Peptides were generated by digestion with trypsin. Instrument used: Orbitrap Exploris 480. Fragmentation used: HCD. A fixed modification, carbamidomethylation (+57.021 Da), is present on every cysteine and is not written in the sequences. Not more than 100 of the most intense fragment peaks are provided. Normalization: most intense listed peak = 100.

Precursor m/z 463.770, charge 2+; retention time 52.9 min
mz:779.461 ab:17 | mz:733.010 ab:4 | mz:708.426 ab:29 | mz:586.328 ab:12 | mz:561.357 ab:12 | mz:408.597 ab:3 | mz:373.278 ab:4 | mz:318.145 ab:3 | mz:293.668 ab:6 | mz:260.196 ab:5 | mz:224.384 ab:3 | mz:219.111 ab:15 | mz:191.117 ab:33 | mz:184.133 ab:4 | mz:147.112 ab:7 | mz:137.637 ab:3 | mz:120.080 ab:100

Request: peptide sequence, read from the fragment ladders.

Precursor m/z = 463.770, charge = 2+, neutral mass = 925.525 Da.

Series: y; read from: C-terminus; start: water plus a proton (19.018):
y1 147.112: +128.094 = K
y2 260.196: +113.084 = L/I
y3 373.278: +113.082 = L/I
y5 561.357: +188.079 = possibly G + M, or S + T (order not shown)
y6 708.426: +147.069 = F
y7 779.461: +71.035 = A
MH+ - last y ion: 147.07 = F

Partial sequence: FAF(188.079 Da)LLK. Mass does not tell L from I, so L stands for either.

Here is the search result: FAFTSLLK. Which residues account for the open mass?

- TS: calculated 188.080, observed 188.079
Total: 925.527 Da calculated, 925.525 Da from the precursor.

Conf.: secure, 99%
Peaks accounted for: 120.08 [imm F], 147.11 [y1], 191.12 [a2], 219.11 [b2], 260.20 [y2], 373.28 [y3], 561.36 [y5], 708.43 [y6], 779.46 [y7]